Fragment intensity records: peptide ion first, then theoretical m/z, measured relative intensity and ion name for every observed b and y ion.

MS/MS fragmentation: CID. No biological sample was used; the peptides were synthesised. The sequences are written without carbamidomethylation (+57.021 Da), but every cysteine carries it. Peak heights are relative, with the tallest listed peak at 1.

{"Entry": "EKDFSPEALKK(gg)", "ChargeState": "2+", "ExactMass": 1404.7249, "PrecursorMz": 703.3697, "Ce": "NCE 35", "peaks": {"258.145": [0.05, "b2"],"261.156": [0.17, "y1"],"373.172": [0.08, "b3"],"389.251": [0.20, "y2"],"417.187": [0.01, "b7 2+"],"443.753": [0.01, "y7 2+"],"502.335": [0.25, "y3"],"520.240": [0.07, "b4"],"573.372": [0.17, "y4"],"574.801": [0.06, "y9 2+"],"607.272": [0.11, "b5"],"638.848": [0.23, "y10 2+"],"799.467": [1.00, "y6"],"833.368": [0.05, "b7"],"886.499": [0.45, "y7"],"904.405": [0.03, "b8"],"1017.489": [0.08, "b9"],"1033.568": [0.22, "y8"],"1145.584": [0.15, "b10"],"1148.595": [0.27, "y9"],"1276.690": [0.01, "y10"]}}

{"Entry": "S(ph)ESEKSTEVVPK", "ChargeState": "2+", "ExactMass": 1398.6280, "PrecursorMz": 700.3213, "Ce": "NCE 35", "peaks": {"244.166": [1.00, "y2"],"297.048": [0.02, "b2"],"336.700": [0.03, "y6 2+"],"343.234": [0.19, "y3"],"364.629": [0.09, "b6 2+"],"415.152": [0.10, "b7 2+"],"442.302": [0.27, "y4"],"444.263": [0.02, "y8 2+"],"508.785": [0.06, "y9 2+"],"513.123": [0.04, "b4"],"529.208": [0.01, "b9 2+"],"552.301": [0.75, "y10 2+"],"571.345": [0.04, "y5"],"578.742": [0.03, "b10 2+"],"616.822": [0.40, "y11 2+"],"627.268": [0.07, "b11 2+"],"641.218": [0.01, "b5"],"672.393": [0.11, "y6"],"728.250": [0.02, "b6"],"759.425": [0.34, "y7"],"829.298": [0.02, "b7"],"887.520": [0.17, "y8"],"958.340": [0.11, "b8"],"1016.562": [0.09, "y9"],"1057.409": [0.10, "b9"],"1103.594": [0.02, "y10"],"1156.477": [0.58, "b10"]}}

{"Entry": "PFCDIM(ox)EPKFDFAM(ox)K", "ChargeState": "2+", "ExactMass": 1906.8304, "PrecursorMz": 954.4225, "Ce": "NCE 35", "peaks": {"405.159": [0.12, "b3"],"512.254": [0.50, "y4"],"520.186": [0.62, "b4"],"627.281": [0.12, "y5"],"633.270": [0.25, "b5"],"774.349": [0.25, "y6"],"780.305": [0.25, "b6"],"832.362": [0.25, "y13 2+"],"881.370": [0.38, "b14 2+"],"905.896": [0.25, "y14 2+"],"909.348": [0.88, "b7"],"999.497": [1.00, "y8"],"1128.539": [0.25, "y9"],"1275.575": [0.38, "y10"],"1388.659": [0.25, "y11"],"1396.591": [0.75, "b11"],"1614.697": [0.12, "b13"]}}

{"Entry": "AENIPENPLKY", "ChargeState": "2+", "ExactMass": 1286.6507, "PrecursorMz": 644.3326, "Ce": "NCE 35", "peaks": {"201.087": [0.03, "b2"],"310.176": [0.06, "y2"],"315.130": [0.22, "b3"],"382.203": [0.01, "y6 2+"],"428.214": [0.35, "b4"],"520.313": [0.11, "y4"],"544.293": [0.02, "y9 2+"],"553.796": [0.05, "b10 2+"],"634.356": [0.03, "y5"],"763.398": [0.01, "y6"],"768.352": [0.09, "b7"],"860.451": [1.00, "y7"],"973.535": [0.04, "y8"],"978.489": [0.13, "b9"],"1087.578": [0.05, "y9"],"1106.584": [0.06, "b10"]}}

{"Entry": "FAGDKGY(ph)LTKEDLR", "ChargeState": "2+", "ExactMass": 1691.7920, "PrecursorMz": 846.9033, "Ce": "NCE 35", "peaks": {"276.134": [0.08, "b3"],"288.203": [0.80, "y2"],"391.161": [0.18, "b4"],"403.230": [0.10, "y3"],"410.157": [0.03, "b7 2+"],"466.699": [0.02, "b8 2+"],"519.256": [0.08, "b5"],"532.273": [0.14, "y4"],"559.268": [0.03, "y8 2+"],"576.278": [0.04, "b6"],"581.271": [0.01, "b10 2+"],"587.779": [0.05, "y9 2+"],"645.792": [0.02, "b11 2+"],"651.826": [0.72, "y10 2+"],"660.367": [0.21, "y5"],"703.305": [0.05, "b12 2+"],"709.340": [0.10, "y11 2+"],"737.851": [0.44, "y12 2+"],"759.847": [0.02, "b13 2+"],"761.415": [0.21, "y6"],"773.369": [0.14, "y13 2+"],"819.307": [0.20, "b7"],"874.499": [0.16, "y7"],"932.391": [0.13, "b8"],"1033.439": [0.08, "b9"],"1117.529": [0.08, "y8"],"1161.534": [0.15, "b10"],"1174.550": [0.57, "y9"],"1290.577": [0.05, "b11"],"1302.645": [0.06, "y10"],"1405.604": [1.00, "b12"],"1417.672": [0.03, "y11"],"1474.694": [0.01, "y12"],"1518.688": [0.07, "b13"]}}

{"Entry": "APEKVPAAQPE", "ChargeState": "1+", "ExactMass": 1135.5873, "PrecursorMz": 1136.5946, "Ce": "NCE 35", "peaks": {"426.235": [0.02, "b4"],"525.303": [0.08, "b5"],"612.299": [0.35, "y6"],"693.393": [0.05, "b7"],"711.367": [0.04, "y7"],"764.430": [0.22, "b8"],"839.462": [0.12, "y8"],"892.489": [1.00, "b9"],"968.505": [0.07, "y9"],"989.541": [0.02, "b10"]}}

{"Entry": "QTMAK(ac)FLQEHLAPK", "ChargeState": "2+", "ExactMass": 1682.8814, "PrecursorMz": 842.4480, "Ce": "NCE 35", "peaks": {"244.166": [0.27, "y2"],"315.203": [0.42, "y3"],"361.154": [0.04, "b3"],"428.287": [0.23, "y4"],"431.728": [0.07, "b7 2+"],"432.191": [0.23, "b4"],"468.269": [0.02, "y8 2+"],"495.758": [0.03, "b8 2+"],"541.803": [0.08, "y9 2+"],"560.279": [0.05, "b9 2+"],"565.346": [0.41, "y5"],"602.297": [0.16, "b5"],"626.856": [0.15, "y10 2+"],"662.375": [0.23, "y11 2+"],"685.350": [0.04, "b11 2+"],"694.388": [0.45, "y6"],"720.869": [0.07, "b12 2+"],"727.895": [0.30, "y12 2+"],"749.365": [0.08, "b6"],"769.395": [0.21, "b13 2+"],"778.419": [0.37, "y13 2+"],"822.447": [0.76, "y7"],"862.449": [0.07, "b7"],"935.531": [0.64, "y8"],"990.508": [0.10, "b8"],"1082.599": [1.00, "y9"],"1119.550": [0.20, "b9"],"1252.705": [0.27, "y10"],"1256.609": [0.18, "b10"],"1323.742": [0.14, "y11"],"1369.693": [0.50, "b11"],"1440.730": [0.86, "b12"],"1454.782": [0.10, "y12"],"1537.783": [0.11, "b13"],"1555.830": [0.01, "y13"]}}

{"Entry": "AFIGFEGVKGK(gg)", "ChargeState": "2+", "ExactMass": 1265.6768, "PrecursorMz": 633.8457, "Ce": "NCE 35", "peaks": {"219.113": [0.18, "b2"],"261.156": [0.15, "y1"],"318.177": [0.27, "y2"],"332.197": [0.10, "b3"],"366.206": [0.01, "y6 2+"],"389.218": [0.13, "b4"],"439.740": [0.05, "y7 2+"],"446.272": [0.59, "y3"],"468.251": [0.08, "y8 2+"],"475.261": [0.02, "b9 2+"],"503.771": [0.04, "b10 2+"],"524.793": [1.00, "y9 2+"],"536.287": [0.17, "b5"],"545.341": [0.19, "y4"],"598.327": [0.14, "y10 2+"],"602.362": [0.93, "y5"],"665.329": [0.24, "b6"],"722.351": [0.08, "b7"],"731.405": [0.54, "y6"],"821.419": [0.35, "b8"],"878.473": [0.31, "y7"],"935.495": [0.84, "y8"],"949.514": [0.10, "b9"],"1006.536": [0.10, "b10"],"1048.579": [0.14, "y9"]}}

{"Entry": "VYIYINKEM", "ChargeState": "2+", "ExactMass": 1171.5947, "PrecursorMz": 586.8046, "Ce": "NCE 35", "peaks": {"261.123": [0.14, "y4 2+"],"263.139": [0.74, "b2"],"279.101": [0.09, "y2"],"376.223": [0.36, "b3"],"407.196": [0.08, "y3"],"447.758": [0.07, "b7 2+"],"455.739": [0.21, "y7 2+"],"512.279": [0.70, "b8 2+"],"521.239": [0.45, "y4"],"537.270": [0.07, "y8 2+"],"539.286": [0.23, "b4"],"634.323": [0.47, "y5"],"652.370": [0.26, "b5"],"766.413": [0.10, "b6"],"797.386": [1.00, "y6"],"894.508": [0.25, "b7"],"910.470": [0.98, "y7"],"1023.551": [0.91, "b8"],"1073.534": [0.03, "y8"]}}

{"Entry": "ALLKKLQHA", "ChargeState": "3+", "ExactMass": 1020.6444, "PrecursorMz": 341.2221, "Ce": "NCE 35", "peaks": {"185.128": [0.08, "b2"],"227.114": [0.01, "y2"],"234.632": [0.02, "y4 2+"],"277.705": [0.07, "b5 2+"],"298.213": [0.01, "b3"],"362.727": [0.07, "y6 2+"],"419.269": [1.00, "y7 2+"],"466.806": [0.19, "b8 2+"],"468.257": [0.03, "y4"],"475.811": [0.21, "y8 2+"],"596.352": [0.05, "y5"]}}

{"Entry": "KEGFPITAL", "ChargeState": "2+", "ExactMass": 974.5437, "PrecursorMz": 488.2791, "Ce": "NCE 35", "peaks": {"203.139": [0.22, "y2"],"258.145": [0.03, "b2"],"304.187": [0.22, "y3"],"315.166": [0.02, "b3"],"387.213": [0.07, "b7 2+"],"417.271": [0.02, "y4"],"422.732": [0.83, "b8 2+"],"462.235": [1.00, "b4"],"514.324": [0.75, "y5"],"559.287": [0.02, "b5"],"661.392": [0.02, "y6"],"672.372": [0.46, "b6"],"718.413": [0.03, "y7"],"773.419": [0.53, "b7"],"844.456": [0.63, "b8"]}}

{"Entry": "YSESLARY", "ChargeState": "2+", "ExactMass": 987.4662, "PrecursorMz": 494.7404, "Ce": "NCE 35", "peaks": {"182.081": [0.13, "y1"],"251.103": [0.45, "b2"],"338.182": [0.24, "y2"],"369.693": [0.03, "y6 2+"],"380.145": [0.10, "b3"],"404.203": [0.30, "b7 2+"],"409.219": [0.92, "y3"],"413.209": [0.03, "y7 2+"],"467.177": [0.15, "b4"],"522.303": [0.34, "y4"],"580.261": [0.18, "b5"],"609.336": [0.79, "y5"],"651.298": [0.05, "b6"],"738.378": [1.00, "y6"],"807.400": [0.40, "b7"],"825.410": [0.27, "y7"]}}

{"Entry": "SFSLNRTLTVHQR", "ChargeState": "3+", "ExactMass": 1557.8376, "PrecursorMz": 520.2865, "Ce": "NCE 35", "peaks": {"220.622": [0.03, "y3 2+"],"235.108": [0.06, "b2"],"270.156": [0.01, "y4 2+"],"303.178": [0.02, "y2"],"320.680": [0.02, "y5 2+"],"322.140": [0.02, "b3"],"377.222": [0.01, "y6 2+"],"435.224": [0.03, "b4"],"440.236": [0.08, "y3"],"505.796": [0.03, "y8 2+"],"510.777": [0.05, "b9 2+"],"539.305": [0.05, "y4"],"562.818": [0.10, "y9 2+"],"619.360": [0.12, "y10 2+"],"628.841": [0.01, "b11 2+"],"640.353": [0.11, "y5"],"662.876": [1.00, "y11 2+"],"692.870": [0.01, "b12 2+"],"736.410": [0.02, "y12 2+"],"806.416": [0.02, "b7"],"919.500": [0.02, "b8"]}}